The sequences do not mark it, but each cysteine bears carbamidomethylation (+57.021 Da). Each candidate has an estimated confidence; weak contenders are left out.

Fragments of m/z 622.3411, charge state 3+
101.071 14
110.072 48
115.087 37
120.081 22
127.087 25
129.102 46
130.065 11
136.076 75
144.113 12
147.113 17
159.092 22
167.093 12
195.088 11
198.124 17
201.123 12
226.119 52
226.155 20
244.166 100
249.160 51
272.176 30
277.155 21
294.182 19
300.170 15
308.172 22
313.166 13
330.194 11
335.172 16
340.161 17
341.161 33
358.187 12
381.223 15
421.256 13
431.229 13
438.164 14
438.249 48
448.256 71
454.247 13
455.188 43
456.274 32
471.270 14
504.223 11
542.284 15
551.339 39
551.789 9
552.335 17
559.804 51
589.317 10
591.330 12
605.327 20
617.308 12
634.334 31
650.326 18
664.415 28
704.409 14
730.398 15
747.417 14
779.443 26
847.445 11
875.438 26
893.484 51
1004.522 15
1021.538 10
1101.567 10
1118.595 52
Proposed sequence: [Carbamyl]-LYKWLPQNDLLGHPK
Confidence: 75%
Other possibilities: [Carbamyl]-LYKWIPQNDLLGHPK [25%]
Peak identities for the first candidate: 101.071 is imm(Q), 110.072 is imm(H), 129.102 is a1, 136.076 is imm(Y), 147.113 is y1, 159.092 is imm(W), 167.093 is internal-GH-CO, 195.088 is internal-GH, 198.124 is internal-PQ-CO, 226.119 is internal-PQ, 226.155 is y2-H2O, 244.166 is y2, 272.176 is internal-WL-CO, 300.170 is internal-WL, 308.172 is internal-LGH, 340.161 is internal-PQN, 381.223 is y3, 421.256 is internal-LLGH, 431.229 is b3-NH3, 438.249 is y4, 448.256 is b3, 455.188 is internal-PQND, 559.804 is y10++, 591.330 is internal-YKWL, 617.308 is b4-NH3, 634.334 is b4, 664.415 is y6, 730.398 is b5-NH3, 747.417 is b5, 779.443 is y7, 893.484 is y8, 1004.522 is y9-NH3, 1021.538 is y9, 1101.567 is y10-NH3, 1118.595 is y10

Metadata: Taxonomy: Homo sapiens. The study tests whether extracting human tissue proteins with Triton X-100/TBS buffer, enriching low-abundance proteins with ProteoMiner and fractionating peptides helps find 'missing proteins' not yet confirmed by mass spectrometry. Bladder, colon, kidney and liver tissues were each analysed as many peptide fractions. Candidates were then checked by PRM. The sample: material: liver tissue; method: LC-MS/MS, Q Exactive HF. Protein digestion was performed with trypsin. The data were collected using HCD fragmentation.